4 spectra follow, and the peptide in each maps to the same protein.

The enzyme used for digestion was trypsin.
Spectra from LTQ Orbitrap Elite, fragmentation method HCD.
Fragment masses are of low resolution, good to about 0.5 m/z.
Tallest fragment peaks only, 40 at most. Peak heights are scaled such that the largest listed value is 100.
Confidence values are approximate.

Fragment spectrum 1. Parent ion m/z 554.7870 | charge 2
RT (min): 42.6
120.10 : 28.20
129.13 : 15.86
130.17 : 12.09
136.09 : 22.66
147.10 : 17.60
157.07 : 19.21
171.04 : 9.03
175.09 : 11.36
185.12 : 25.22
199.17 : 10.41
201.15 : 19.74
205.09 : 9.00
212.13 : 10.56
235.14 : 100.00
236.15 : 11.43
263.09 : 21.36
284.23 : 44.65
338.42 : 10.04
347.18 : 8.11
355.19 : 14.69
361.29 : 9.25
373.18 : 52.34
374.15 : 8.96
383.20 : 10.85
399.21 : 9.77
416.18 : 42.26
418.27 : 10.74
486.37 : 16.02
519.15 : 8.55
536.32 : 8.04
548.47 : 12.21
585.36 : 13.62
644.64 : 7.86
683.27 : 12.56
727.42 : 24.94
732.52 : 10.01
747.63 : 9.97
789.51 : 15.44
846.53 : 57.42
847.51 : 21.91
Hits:
1. DFGGFVLPEK (confidence 99%)
Peak identities: 120.10 = imm(F), 129.13 = y1-H2O, 147.10 = y1, 235.14 = a2, 263.09 = b2, 284.23 = y5-H2O++, 355.19 = y3-H2O, 373.18 = y3, 374.15 = y3 isotope, 486.37 = y4, 585.36 = y5, 732.52 = y6, 789.51 = y7, 846.53 = y8, 847.51 = y8 isotope

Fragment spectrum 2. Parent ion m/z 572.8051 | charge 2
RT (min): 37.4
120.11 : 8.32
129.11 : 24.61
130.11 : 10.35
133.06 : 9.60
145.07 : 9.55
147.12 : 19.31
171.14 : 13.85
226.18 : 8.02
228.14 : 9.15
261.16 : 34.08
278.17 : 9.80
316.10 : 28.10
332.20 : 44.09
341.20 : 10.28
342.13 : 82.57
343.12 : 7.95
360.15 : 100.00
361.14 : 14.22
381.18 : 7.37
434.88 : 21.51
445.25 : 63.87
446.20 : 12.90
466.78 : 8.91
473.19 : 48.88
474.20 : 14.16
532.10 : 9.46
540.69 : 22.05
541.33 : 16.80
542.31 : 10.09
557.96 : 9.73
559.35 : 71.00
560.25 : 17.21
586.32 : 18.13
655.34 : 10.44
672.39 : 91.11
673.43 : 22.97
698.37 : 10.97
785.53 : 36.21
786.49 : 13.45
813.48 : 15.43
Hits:
1. (pyro)-QTM(ox)ILNIANK (confidence 99%)
Peak identities: 129.11 = y1-H2O, 147.12 = y1, 261.16 = y2, 332.20 = y3, 342.13 = b3-H2O, 360.15 = b3, 361.14 = b3 isotope, 445.25 = y4, 446.20 = y4 isotope, 466.78 = y8++, 473.19 = b4, 474.20 = b4 isotope, 541.33 = y5-H2O, 559.35 = y5, 560.25 = y5 isotope, 586.32 = b5, 655.34 = y6-NH3, 672.39 = y6, 673.43 = y6 isotope, 785.53 = y7, 786.49 = y7 isotope, 813.48 = b7

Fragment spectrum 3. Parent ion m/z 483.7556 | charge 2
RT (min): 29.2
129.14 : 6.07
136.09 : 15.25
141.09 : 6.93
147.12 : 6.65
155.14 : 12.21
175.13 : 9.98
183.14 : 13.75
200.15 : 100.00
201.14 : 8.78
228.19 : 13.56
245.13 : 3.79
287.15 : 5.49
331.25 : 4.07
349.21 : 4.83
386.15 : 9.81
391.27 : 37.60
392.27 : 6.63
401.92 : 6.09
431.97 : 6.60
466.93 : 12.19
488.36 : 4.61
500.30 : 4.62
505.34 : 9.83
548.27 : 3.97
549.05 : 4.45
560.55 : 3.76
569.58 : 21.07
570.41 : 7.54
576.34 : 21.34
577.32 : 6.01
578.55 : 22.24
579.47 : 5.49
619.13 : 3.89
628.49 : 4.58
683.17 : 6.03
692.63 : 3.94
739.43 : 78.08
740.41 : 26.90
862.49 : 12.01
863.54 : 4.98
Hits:
1. NIYANPFK (confidence 99%)
Peak identities: 129.14 = y1-H2O, 136.09 = imm(Y), 147.12 = y1, 200.15 = a2, 228.19 = b2, 391.27 = y3 or b3, 488.36 = y4-NH3, 505.34 = y4, 548.27 = a5, 576.34 = y5 or b5, 739.43 = y6, 740.41 = y6 isotope

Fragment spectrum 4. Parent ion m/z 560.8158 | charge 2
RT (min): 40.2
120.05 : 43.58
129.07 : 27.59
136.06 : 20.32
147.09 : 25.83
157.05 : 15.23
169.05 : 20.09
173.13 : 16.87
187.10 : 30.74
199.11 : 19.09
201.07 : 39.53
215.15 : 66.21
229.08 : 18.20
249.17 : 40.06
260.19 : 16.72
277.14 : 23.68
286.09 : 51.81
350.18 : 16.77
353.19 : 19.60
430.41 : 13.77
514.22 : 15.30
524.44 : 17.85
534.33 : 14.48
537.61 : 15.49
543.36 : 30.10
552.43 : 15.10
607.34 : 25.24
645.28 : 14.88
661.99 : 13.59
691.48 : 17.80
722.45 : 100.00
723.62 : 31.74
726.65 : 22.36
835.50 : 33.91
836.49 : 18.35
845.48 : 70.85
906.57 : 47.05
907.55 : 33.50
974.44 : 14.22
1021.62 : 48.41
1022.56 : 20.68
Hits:
1. VDAIDYALLK (confidence 99%)
Peak identities: 129.07 = y1-H2O, 136.06 = imm(Y), 147.09 = y1, 187.10 = a2, 215.15 = b2, 260.19 = y2, 286.09 = b3, 514.22 = b5, 607.34 = y5, 722.45 = y6, 723.62 = y6 isotope, 835.50 = y7, 836.49 = y7 isotope, 906.57 = y8, 907.55 = y8 isotope, 974.44 = b9, 1021.62 = y9, 1022.56 = y9 isotope

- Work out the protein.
  cellulase (Ccel_0755, B8I7X6, Ruminiclostridium cellulolyticum).

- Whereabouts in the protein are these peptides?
  NIYANPFK (139-146), DFGGFVLPEK (277-286), QTMILNIANK (467-476), VDAIDYALLK (593-602).

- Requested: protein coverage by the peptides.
  Of the 646 residues in the protein, the peptides cover 38, or 6%.